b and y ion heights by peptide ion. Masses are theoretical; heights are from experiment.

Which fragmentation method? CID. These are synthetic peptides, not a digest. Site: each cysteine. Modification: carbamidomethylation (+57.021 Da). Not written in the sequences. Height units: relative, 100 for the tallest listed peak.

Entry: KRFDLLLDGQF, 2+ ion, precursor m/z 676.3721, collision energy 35
285.203 : 4 (b2), 294.145 : 3 (y2), 351.166 : 11 (y3), 387.237 : 2 (b6++), 432.272 : 3 (b3), 443.779 : 5 (b7++),
466.193 : 6 (y4), 501.293 : 37 (b8++), 529.803 : 8 (b9++), 547.299 : 36 (b4), 579.277 : 16 (y5), 593.833 : 78 (b10++),
660.383 : 20 (b5), 692.361 : 6 (y6), 773.467 : 48 (b6), 805.445 : 17 (y7), 886.551 : 62 (b7), 920.472 : 3 (y8),
1001.578 : 100 (b8), 1058.599 : 15 (b9), 1067.541 : 2 (y9), 1186.658 : 4 (b10), 1223.642 : 5 (y10)

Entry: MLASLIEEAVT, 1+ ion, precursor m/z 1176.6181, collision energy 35
629.369 : 3 (b6), 758.412 : 2 (b7), 774.424 : 2 (y7), 861.456 : 2 (y8), 887.454 : 8 (b8), 958.491 : 42 (b9),
1057.560 : 100 (b10)

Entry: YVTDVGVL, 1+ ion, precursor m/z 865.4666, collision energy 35
387.260 : 1 (y4), 479.214 : 7 (b4), 502.287 : 2 (y5), 578.282 : 18 (b5), 603.335 : 4 (y6), 635.304 : 19 (b6),
734.372 : 100 (b7)

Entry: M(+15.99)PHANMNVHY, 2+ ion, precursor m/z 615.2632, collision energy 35
245.095 : 2 (b2), 319.140 : 5 (y2), 382.154 : 2 (b3), 406.663 : 4 (b7++), 418.208 : 1 (y3), 453.191 : 3 (b4),
456.197 : 3 (b8++), 493.219 : 100 (y8++), 524.726 : 22 (b9++), 532.251 : 1 (y4), 541.745 : 3 (y9++), 567.234 : 2 (b5),
777.335 : 3 (y6), 812.318 : 1 (b7), 848.372 : 3 (y7), 911.386 : 7 (b8), 985.431 : 4 (y8), 1048.445 : 1 (b9)

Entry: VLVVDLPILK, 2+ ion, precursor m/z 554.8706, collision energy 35
213.160 : 42 (b2), 260.197 : 3 (y2), 312.228 : 32 (b3), 373.281 : 1 (y3), 411.297 : 16 (b4), 448.794 : 29 (y8++),
470.334 : 17 (y4), 505.336 : 4 (y9++), 526.324 : 21 (b5), 583.418 : 12 (y5), 639.408 : 11 (b6), 698.445 : 49 (y6),
797.513 : 72 (y7), 849.544 : 3 (b8), 896.582 : 100 (y8), 962.628 : 8 (b9), 1009.666 : 1 (y9)

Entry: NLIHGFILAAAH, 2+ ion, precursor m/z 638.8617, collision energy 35
227.114 : 6 (y2), 228.134 : 8 (b2), 298.151 : 6 (y3), 341.218 : 26 (b3), 369.188 : 8 (y4), 371.716 : 5 (y7++),
398.229 : 1 (b7++), 400.227 : 1 (y8++), 454.771 : 3 (b8++), 468.756 : 73 (y9++), 478.277 : 27 (b4), 482.272 : 11 (y5),
490.290 : 3 (b9++), 525.298 : 46 (y10++), 525.808 : 23 (b10++), 535.299 : 17 (b5), 561.327 : 5 (b11++), 581.840 : 13 (y11++),
595.356 : 12 (y6), 682.367 : 8 (b6), 742.425 : 12 (y7), 795.451 : 11 (b7), 799.446 : 74 (y8), 908.535 : 13 (b8),
936.505 : 100 (y9), 979.572 : 14 (b9), 1049.589 : 16 (y10), 1050.609 : 26 (b10), 1121.647 : 55 (b11)

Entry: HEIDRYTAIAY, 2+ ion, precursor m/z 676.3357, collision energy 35
253.118 : 6 (y2), 267.109 : 8 (b2), 366.202 : 2 (y3), 380.193 : 2 (b3), 437.239 : 1 (y4), 458.220 : 4 (b7++),
493.738 : 47 (b8++), 495.220 : 10 (b4), 550.280 : 85 (b9++), 585.799 : 100 (b10++), 651.321 : 3 (b5), 814.384 : 3 (b6),
857.452 : 4 (y7), 915.432 : 3 (b7), 972.479 : 5 (y8), 986.469 : 12 (b8), 1085.563 : 14 (y9), 1099.553 : 10 (b9),
1170.590 : 3 (b10), 1214.605 : 5 (y10)

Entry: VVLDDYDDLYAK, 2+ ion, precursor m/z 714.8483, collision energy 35
218.150 : 2 (y2), 312.228 : 6 (b3), 381.213 : 8 (y3), 427.255 : 5 (b4), 494.297 : 4 (y4), 542.282 : 7 (b5),
559.238 : 5 (y9++), 609.324 : 6 (y5), 615.780 : 68 (y10++), 665.314 : 6 (y11++), 705.345 : 11 (b6), 724.351 : 13 (y6),
820.372 : 5 (b7), 887.415 : 18 (y7), 935.399 : 3 (b8), 1002.441 : 27 (y8), 1048.483 : 5 (b9), 1117.468 : 51 (y9),
1211.547 : 11 (b10), 1230.552 : 100 (y10), 1282.584 : 5 (b11), 1329.621 : 1 (y11)

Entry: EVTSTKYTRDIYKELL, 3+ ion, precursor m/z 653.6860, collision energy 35
229.118 : 13 (b2), 245.186 : 5 (y2), 330.166 : 2 (b3), 374.229 : 2 (y3), 405.206 : 1 (b7++), 417.198 : 1 (b4),
447.253 : 2 (y7++), 455.729 : 3 (b8++), 502.324 : 6 (y4), 518.246 : 4 (b5), 525.303 : 8 (y8++), 533.780 : 11 (b9++),
575.827 : 7 (y9++), 591.293 : 10 (b10++), 646.341 : 2 (b6), 647.836 : 82 (b11++), 657.359 : 3 (y10++), 665.387 : 5 (y5),
721.406 : 21 (y11++), 729.367 : 26 (b12++), 771.930 : 10 (y12++), 778.471 : 7 (y6), 793.415 : 16 (b13++), 809.404 : 4 (b7),
815.446 : 28 (y13++), 857.936 : 23 (b14++), 865.970 : 100 (y14++), 893.498 : 5 (y7), 910.452 : 1 (b8), 914.478 : 19 (b15++),
915.504 : 14 (y15++), 1066.553 : 2 (b9)